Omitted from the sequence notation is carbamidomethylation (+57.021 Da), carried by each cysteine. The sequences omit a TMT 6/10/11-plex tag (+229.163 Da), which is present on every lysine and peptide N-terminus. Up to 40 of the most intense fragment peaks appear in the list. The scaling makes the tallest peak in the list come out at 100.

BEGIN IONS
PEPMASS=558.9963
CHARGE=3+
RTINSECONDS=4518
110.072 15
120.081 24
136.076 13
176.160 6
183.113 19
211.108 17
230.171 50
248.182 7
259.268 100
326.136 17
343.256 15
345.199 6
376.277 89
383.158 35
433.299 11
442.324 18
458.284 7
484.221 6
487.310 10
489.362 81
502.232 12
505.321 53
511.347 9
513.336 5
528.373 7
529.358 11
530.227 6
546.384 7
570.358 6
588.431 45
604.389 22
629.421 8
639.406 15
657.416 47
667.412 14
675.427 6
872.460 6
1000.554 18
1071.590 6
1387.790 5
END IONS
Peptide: IVSQIDDAVEK - 99%
Monoisotopic mass: 1673.9605 Da; Precursor mass error: +3.9 ppm; Cleavages seen: 8 of 10; Protein's organism: Bacillus subtilis; Residues the ladder does not order: I5-D7
Peak identities:
376.277,y1
505.321,y2
230.171,cleaved tag
657.416,b4
604.389,y3
1000.554,b7
442.324,b2
639.406,b4-H2O
343.256,b1
529.358,b3
487.310,y2-H2O
511.347,b3-H2O
629.421,a4
1071.590,b8
675.427,y4

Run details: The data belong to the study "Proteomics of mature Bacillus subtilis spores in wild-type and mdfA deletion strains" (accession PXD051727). The biological source of the sample is Bacillus subtilis PY79. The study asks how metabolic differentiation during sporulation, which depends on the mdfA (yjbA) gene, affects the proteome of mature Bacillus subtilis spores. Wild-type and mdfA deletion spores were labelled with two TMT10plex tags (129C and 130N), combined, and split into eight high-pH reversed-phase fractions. Sample details: strain: PY79; material: mature spores; extract: high pH reversed-phase peptide fraction; fraction: 3. The proteins had been digested by trypsin. The instrument in this experiment was Orbitrap Fusion.